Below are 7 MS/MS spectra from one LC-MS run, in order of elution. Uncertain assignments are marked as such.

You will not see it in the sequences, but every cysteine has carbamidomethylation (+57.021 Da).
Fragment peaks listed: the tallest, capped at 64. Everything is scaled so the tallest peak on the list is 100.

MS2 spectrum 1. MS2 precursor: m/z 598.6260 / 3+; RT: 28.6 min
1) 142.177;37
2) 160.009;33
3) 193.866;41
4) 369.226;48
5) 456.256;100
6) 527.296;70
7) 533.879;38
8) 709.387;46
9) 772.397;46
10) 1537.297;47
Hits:
#1 ERTTSTASSTSSAASPPR (toss-up, 60%)
#2 anything else (toss-up, 40%)
What each peak is: y_3 (369.226), y_4 (456.256), y_5 (527.296), y_8 (772.397)

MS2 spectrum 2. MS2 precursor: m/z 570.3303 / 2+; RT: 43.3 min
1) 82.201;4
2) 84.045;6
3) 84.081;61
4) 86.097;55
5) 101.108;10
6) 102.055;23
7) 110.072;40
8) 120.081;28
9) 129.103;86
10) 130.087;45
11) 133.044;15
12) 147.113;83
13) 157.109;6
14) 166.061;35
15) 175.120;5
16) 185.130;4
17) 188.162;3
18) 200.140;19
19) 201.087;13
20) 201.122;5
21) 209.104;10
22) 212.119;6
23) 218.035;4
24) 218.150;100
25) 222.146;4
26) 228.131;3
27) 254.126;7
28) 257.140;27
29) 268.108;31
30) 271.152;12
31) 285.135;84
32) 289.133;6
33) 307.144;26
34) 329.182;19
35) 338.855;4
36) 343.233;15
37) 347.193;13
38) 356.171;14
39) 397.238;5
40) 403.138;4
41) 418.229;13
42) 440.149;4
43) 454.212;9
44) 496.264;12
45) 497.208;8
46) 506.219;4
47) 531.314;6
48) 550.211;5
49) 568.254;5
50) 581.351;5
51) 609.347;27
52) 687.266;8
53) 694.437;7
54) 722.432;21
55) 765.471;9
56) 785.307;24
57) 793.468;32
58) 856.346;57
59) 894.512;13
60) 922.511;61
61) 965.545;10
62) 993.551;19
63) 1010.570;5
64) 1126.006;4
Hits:
#1 RNPQLLAEAK (near certain, 99%)
What each peak is: Imm-E-H2O (84.045), Imm-K-NH3 (84.081), Imm-L/I (86.097), Imm-K (101.108), Imm-E (102.055), y_1-H2O (129.103), y_1-NH3 (130.087), y_1 (147.113), internal LA (185.130), y_2-H2O (200.140), internal AE (201.087), y_2-NH3 (201.122), y_2 (218.150), b_2-NH3 (254.126), b_2 (271.152), y_3-H2O (329.182), y_3 (347.193), b_7++ (397.238), y_4 (418.229), b_4 (496.264), y_5 (531.314), a_5 (581.351), b_5 (609.347), a_6 (694.437), b_6 (722.432), a_7 (765.471), b_7 (793.468), a_8 (894.512), b_8 (922.511), y_9-H2O (965.545), b_9 (993.551)

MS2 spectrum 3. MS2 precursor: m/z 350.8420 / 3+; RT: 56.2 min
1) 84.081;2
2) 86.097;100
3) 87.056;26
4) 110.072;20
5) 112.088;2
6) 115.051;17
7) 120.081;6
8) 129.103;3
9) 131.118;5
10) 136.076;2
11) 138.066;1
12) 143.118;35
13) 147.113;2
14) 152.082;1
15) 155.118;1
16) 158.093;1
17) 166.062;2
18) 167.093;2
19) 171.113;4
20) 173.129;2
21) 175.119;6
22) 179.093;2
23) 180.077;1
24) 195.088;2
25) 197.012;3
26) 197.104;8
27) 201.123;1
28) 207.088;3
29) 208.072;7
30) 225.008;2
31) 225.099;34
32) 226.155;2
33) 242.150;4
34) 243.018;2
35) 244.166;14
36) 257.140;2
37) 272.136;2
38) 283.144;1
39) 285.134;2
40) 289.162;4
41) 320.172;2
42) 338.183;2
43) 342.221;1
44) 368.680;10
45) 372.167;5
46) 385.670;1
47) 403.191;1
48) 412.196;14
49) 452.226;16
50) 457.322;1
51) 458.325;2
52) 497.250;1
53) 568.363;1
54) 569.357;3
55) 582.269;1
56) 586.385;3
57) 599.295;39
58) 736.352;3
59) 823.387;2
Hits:
#1 GGLSHFYNR (near certain, 99%)
What each peak is: Imm-L/I (86.097), a_2 (87.056), Imm-H (110.072), Imm-R-NH3 (112.088), b_2 (115.051), Imm-F (120.081), Imm-Y (136.076), internal GL-CO (143.118), y_1-NH3 (158.093), internal GL (171.113), internal LS-CO (173.129), y_1 (175.119), internal SH-CO (197.104), internal LS (201.123), internal SH-H2O (207.088), internal SH (225.099), internal HF-CO (257.140), y_2-NH3 (272.136), internal HF (285.134), y_2 (289.162), internal LSH-H2O (320.172), internal LSH (338.183), y_5++ (368.680), internal SHF (372.167), y_6-H2O++ (403.191), y_6++ (412.196), b_5 (452.226), y_8++ (497.250), y_4-NH3 (582.269), b_6 (599.295), y_5 (736.352), y_6 (823.387)

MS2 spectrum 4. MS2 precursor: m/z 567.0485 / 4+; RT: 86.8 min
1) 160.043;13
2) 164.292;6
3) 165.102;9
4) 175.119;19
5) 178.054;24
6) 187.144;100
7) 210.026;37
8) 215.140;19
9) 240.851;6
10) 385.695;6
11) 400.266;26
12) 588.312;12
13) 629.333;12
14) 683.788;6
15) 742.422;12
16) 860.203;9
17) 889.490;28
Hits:
#1 TLTGNNGRFSNTIFINDPKR (very likely, 90%)
What each peak is: y_1 (175.119), a_2 (187.144), b_2 (215.140), y_3 (400.266), y_5 (629.333), y_6 (742.422), y_7 (889.490)

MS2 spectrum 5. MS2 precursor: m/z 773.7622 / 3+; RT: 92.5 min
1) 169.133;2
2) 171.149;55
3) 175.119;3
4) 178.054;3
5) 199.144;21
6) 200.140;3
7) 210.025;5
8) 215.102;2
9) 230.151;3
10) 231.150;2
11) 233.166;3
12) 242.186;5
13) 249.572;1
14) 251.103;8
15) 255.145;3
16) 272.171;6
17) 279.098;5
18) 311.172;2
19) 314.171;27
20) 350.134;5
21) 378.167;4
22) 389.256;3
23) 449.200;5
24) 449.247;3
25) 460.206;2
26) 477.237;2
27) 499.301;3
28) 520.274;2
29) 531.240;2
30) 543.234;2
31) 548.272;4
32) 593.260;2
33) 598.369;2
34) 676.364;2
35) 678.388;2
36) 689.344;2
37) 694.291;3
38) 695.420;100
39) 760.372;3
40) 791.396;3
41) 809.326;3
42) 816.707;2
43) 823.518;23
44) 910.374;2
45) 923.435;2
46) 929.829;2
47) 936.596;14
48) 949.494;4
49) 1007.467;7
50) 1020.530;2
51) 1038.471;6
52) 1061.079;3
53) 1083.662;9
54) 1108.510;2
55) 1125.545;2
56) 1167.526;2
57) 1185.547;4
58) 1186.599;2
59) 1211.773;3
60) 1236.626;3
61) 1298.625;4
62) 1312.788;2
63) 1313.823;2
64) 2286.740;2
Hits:
#1 VVDYAKDTDTKFLKPVNIPR (near certain, 99%)
What each peak is: a_2 (171.149), y_1 (175.119), b_2 (199.144), internal AK (200.140), internal VD (215.102), internal TK (230.151), internal LK (242.186), internal DY-CO (251.103), y_2-NH3 (255.145), y_2 (272.171), internal DY (279.098), internal PVN (311.172), b_3 (314.171), internal DYA (350.134), internal VDY (378.167), internal KFL (389.256), internal KDTD (460.206), b_4 (477.237), y_4 (499.301), a_5 (520.274), b_5 (548.272), y_5 (598.369), b_6 (676.364), y_6-NH3 (678.388), y_6 (695.420), b_7 (791.396), y_7 (823.518), y_8 (936.596), b_9 (1007.467), y_18++ (1061.079), y_9 (1083.662), b_10 (1108.510), y_10 (1211.773), b_11 (1236.626), y_11 (1312.788)

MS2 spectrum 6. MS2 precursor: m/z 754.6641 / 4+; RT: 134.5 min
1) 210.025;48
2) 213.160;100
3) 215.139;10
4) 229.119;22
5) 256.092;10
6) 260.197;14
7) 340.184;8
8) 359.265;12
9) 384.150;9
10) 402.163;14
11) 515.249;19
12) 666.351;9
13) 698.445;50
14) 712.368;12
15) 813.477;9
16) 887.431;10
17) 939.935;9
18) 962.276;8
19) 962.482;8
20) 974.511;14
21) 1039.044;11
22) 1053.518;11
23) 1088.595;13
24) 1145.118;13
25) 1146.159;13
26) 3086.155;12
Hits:
#1 LVLDGTQLVELDHIDRASQVDPLEVLK (very likely, 90%)
What each peak is: b_2 (213.160), internal LD (229.119), y_2 (260.197), internal PLE (340.184), y_3 (359.265), internal DGTQ (402.163), y_6 (698.445), y_7 (813.477), y_17++ (974.511), y_18++ (1039.044), y_19++ (1088.595), y_20++ (1145.118)

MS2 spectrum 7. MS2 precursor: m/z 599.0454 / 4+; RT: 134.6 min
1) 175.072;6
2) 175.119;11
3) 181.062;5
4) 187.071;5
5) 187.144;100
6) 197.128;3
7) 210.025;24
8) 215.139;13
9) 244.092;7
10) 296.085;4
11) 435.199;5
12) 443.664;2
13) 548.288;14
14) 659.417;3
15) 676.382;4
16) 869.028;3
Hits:
#1 TLQDSGELDMARDVWKIMER (very likely, 90%)
What each peak is: y_1 (175.119), internal GE (187.071), a_2 (187.144), b_2-H2O (197.128), b_2 (215.139), internal QD (244.092), y_3 (435.199), y_4 (548.288), y_5 (676.382)

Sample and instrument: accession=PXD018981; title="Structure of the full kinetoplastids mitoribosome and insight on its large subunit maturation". The study's record names Leishmania tarentolae and Trypanosoma cruzi cruzi. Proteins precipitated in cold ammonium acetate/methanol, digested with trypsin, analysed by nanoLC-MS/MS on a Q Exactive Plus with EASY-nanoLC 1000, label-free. Enzyme used for proteolysis: trypsin.